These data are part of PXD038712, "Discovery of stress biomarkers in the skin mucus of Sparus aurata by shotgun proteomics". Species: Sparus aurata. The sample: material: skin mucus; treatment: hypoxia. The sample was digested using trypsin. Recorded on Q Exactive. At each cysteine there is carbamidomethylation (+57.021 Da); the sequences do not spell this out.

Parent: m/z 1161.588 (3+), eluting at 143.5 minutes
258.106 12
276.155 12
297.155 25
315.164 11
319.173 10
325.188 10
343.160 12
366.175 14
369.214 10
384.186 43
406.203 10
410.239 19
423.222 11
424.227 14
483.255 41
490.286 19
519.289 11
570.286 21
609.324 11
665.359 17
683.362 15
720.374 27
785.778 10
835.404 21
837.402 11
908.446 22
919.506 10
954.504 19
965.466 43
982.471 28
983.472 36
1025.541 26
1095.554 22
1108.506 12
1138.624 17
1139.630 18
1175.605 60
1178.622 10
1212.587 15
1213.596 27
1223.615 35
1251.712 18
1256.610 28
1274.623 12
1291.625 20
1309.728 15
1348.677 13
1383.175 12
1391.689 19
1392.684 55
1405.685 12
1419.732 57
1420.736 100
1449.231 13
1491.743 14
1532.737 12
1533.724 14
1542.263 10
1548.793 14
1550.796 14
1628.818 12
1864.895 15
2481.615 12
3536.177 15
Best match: FVAVSHEALALLGLDGEEVQNDPLGPEYLSGSR (0.90)
Formula: C154H240N40O52; Intensity explained: 28%; Bond coverage: 11 of 32; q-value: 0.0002; From protein: Selenoprotein O (SELENOO, A0A671THU5)
Assigned peaks: y3 319.173; int(GLDG) 343.160; y4 406.203; y5 519.289; y8 908.446; b9 954.504; y9 965.466; b10 1025.541; b11 1138.624; b11 iso1 1139.630; y11 1175.605; b12 1251.712; y24-NH3 2+ 1256.610; y26-NH3 2+ 1348.677; b27-NH3 2+ 1392.684; y14 1532.737